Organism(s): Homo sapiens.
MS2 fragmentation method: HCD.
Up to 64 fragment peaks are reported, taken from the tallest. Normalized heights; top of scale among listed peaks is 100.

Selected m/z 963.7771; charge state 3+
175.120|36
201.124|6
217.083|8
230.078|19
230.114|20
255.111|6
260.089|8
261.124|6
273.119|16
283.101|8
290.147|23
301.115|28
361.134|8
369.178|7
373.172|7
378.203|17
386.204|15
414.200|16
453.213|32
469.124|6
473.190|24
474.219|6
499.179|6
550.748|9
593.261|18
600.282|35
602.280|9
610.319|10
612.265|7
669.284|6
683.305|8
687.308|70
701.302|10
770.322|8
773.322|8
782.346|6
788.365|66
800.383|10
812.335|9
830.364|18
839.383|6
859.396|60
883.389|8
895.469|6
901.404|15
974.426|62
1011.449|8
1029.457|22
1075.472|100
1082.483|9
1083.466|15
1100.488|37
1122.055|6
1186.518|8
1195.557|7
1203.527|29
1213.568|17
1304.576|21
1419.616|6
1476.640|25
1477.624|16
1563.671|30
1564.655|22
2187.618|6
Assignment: GDGALSEAEAQALLSGDTQTDATSFYDR (confidence 0.99)
Modifications: none
Formula: C120H185N33O50
Precursor mass error: +5.1 ppm
Explained intensity: 84%
Cleavages seen: 23 of 27
Protein's organism: Homo sapiens
Residues the ladder does not order: G1-G3, S6-A8
Peak labels: 175.120 is y1 | 201.124 is LS internal | 217.083 is SE internal | 230.078 is b3 | 230.114 is TQ internal | 260.089 is SGD internal | 273.119 is y2-NH3 | 283.101 is b4-H2O | 290.147 is y2 | 301.115 is b4 | 361.134 is SGDT internal | 373.172 is LSGD internal | 386.204 is a5 | 414.200 is b5 | 453.213 is y3 | 593.261 is y10-H2O++ | 600.282 is y4 | 612.265 is b7-H2O | 683.305 is b8-H2O | 687.308 is y5 | 701.302 is b8 | 773.322 is y14-H2O++ | 782.346 is y14++ | 788.365 is y6 | 812.335 is b9-H2O | 830.364 is b9 | 859.396 is y7 | 883.389 is b10-H2O | 901.404 is b10 | 974.426 is y8 | 1011.449 is b11-H2O | 1029.457 is b11 | 1075.472 is y9 | 1082.483 is b12-H2O | 1083.466 is b12-NH3 | 1100.488 is b12 | 1186.518 is y10-NH3 | 1195.557 is b13-H2O | 1203.527 is y10 | 1213.568 is b13 | 1304.576 is y11 | 1419.616 is y12 | 1476.640 is y13 | 1563.671 is y14